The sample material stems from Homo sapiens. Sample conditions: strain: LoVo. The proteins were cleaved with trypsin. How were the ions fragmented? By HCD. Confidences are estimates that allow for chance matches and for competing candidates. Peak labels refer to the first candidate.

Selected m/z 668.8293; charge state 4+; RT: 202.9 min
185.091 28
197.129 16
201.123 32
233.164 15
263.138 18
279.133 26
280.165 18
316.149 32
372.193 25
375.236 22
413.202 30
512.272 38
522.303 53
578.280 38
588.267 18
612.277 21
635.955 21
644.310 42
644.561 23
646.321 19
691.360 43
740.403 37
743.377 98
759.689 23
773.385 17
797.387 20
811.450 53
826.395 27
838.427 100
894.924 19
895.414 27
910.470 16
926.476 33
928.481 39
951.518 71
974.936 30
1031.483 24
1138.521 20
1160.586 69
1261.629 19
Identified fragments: 375.236 y3 +LSR, 522.303 y4 +F, 740.403 y6 +AF, 811.450 y7 +A, 926.476 y8 +D, 1160.586 y10 +PH, 1261.629 y11 +T, 773.385 y13++ +FH, 894.924 y15++ +NE, 974.936 y16++ +C[Carbamidomethyl], 1031.483 y17++ +L, 1138.521 y19++ +DV, 197.129 b2 +VP, 512.272 b5 +SID, 316.149 int. SID, 413.202 int. PSID
Best hit: VPSIDVLC[Carbamidomethyl]NEFHTPHDAAFFLSR [99%]
Elemental formula: C121H178N32O35S
Explained intensity: 39%
Cleavages seen: 14 of 22
Residues the ladder does not order: V1-P2, S3-I4, N9-E10, F11-H12, P14-H15, A18-F19, L21-R23